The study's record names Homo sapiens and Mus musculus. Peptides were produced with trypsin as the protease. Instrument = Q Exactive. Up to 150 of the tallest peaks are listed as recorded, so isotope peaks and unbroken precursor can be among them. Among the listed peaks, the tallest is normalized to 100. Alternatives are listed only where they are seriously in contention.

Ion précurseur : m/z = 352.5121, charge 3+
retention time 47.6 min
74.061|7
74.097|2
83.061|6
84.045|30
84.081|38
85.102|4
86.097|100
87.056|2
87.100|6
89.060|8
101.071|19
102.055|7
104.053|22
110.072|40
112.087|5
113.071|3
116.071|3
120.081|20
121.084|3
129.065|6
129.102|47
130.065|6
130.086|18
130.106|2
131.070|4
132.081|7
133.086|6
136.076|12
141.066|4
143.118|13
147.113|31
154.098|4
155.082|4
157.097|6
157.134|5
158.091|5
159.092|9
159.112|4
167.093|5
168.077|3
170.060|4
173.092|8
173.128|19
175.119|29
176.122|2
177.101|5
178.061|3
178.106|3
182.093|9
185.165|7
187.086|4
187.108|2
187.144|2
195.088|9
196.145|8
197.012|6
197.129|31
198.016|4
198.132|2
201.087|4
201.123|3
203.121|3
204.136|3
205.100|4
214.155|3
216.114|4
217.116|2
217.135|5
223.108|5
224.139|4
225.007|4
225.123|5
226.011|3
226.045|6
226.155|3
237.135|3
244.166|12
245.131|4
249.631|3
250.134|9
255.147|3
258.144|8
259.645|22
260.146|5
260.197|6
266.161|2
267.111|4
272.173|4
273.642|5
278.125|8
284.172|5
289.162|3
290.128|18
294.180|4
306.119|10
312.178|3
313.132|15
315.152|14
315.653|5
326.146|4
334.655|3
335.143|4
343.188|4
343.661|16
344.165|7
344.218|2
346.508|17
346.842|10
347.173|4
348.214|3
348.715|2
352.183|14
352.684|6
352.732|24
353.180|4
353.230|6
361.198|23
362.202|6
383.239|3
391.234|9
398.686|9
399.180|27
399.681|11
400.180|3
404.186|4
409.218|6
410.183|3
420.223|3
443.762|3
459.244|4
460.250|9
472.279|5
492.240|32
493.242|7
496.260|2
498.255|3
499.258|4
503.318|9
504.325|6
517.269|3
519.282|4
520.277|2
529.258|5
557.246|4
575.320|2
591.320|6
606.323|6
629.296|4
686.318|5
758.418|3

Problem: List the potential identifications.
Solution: QLQGHMWR, probability 99%

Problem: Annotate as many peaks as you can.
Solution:
175.119: y1
361.198: y2
492.240: y3
629.296: y4
315.152: y4++
686.318: y5
343.661: y5++
158.091: y1-NH3
343.188: y2-H2O
399.180: y6-NH3++
224.139: b2-H2O
225.123: b2-NH3
409.218: b4-H2O
273.642: b5-H2O++
101.071: a1
214.155: a2
346.508: precursor-H2O+++
84.045: immonium Q-NH3
86.097: immonium L/I
104.053: immonium M
110.072: immonium H
112.087: immonium R-NH3
159.092: immonium W
87.100: immonium L/I isotope
176.122: y1 isotope
315.653: y4++ isotope
344.165: y5++ isotope
346.842: precursor-H2O+++ isotope
347.173: precursor-H2O+++ 2nd isotope
362.202: y2 isotope
399.681: y6-NH3++ isotope
400.180: y6-NH3++ 2nd isotope
493.242: y3 isotope

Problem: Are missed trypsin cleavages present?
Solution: No site was missed.

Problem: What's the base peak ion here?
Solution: It is immonium L/I at m/z 86.097: the immonium ion of leucine or isoleucine.

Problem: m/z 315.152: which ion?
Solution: Peak m/z 315.152 -> y4++: the last 4 residues (HMWR), charge 2+.

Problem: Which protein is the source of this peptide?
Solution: Enolase-phosphatase E1 (ENOPH1, Q9UHY7, Homo sapiens), residues 112 to 119.